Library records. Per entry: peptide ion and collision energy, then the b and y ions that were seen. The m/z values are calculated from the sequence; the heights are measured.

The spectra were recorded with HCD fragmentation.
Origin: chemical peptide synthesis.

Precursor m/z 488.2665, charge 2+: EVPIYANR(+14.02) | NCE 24
747.415 / 19 <y(6)+>,
650.362 / 4 <y(5)+>,
537.278 / 20 <y(4)+>,
374.215 / 100 <y(3)+>,
229.118 / 4 <b(2)+>

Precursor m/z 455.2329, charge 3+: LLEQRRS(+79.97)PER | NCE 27
625.804 / 64 <y(9)++>,
595.290 / 11 <b(9)++>,
569.262 / 80 <y(8)++>,
504.740 / 15 <y(7)++>,
482.242 / 51 <b(7)++>,
401.214 / 100 <y(3)+>,
398.743 / 11 <b(6)++>,
362.661 / 4 <y(5)++>,
227.175 / 18 <b(2)+>,
175.119 / 24 <y(1)+>

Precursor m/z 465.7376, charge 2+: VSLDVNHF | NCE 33
831.400 / 94 <y(7)+>,
744.367 / 55 <y(6)+>,
631.283 / 84 <y(5)+>,
516.257 / 38 <y(4)+>,
417.188 / 42 <y(3)+>,
415.219 / 3 <b(4)+>,
316.145 / 16 <y(5)++>,
303.145 / 100 <y(2)+>,
187.108 / 59 <b(2)+>,
166.086 / 33 <y(1)+>